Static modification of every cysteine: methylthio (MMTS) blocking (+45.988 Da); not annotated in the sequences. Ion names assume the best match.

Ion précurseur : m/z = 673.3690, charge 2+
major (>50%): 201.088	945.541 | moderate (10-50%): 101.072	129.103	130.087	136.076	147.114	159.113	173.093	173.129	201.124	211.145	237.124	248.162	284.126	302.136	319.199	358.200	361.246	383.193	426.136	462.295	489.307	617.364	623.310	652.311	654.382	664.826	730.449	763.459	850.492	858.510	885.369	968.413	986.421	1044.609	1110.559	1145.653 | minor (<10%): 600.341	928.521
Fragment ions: 147.114: y1 +K; 319.199: y3 +TA; 489.307: y5 +GL; 617.364: y6 +Q; 730.449: y7 +L; 858.510: y8 +Q; 945.541: y9 +S; 1044.609: y10 +V; 1145.653: y11 +T; 201.088: b2 +AE; 302.136: b3 +T; 129.103: y1-H2O; 130.087: y1-NH3; 201.124: y2-NH3; 600.341: y6-NH3; 928.521: y9-NH3; 284.126: b3-H2O; 383.193: b4-H2O; 173.093: a2; 101.072: imm(Q)
Top candidate: AETVSQLQGLTAK
Est. probability: 0.99
Other candidates: none
Modified residues: none
Chemical formula: C57H100N16O21
Error: -1.1 ppm
Matched intensity: 61%
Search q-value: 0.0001
Protein: Manganese resistance protein MNR2 (MNR2, P35724)
Organism: Saccharomyces cerevisiae
Order not shown by the fragments: A1-E2, G9-L10, T11-A12

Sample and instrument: The sample was prepared from Saccharomyces cerevisiae. Experimental condition: material: mitochondria; method: Orbitrap Exploris 480, DDA positive mode. Proteolytic enzyme: trypsin.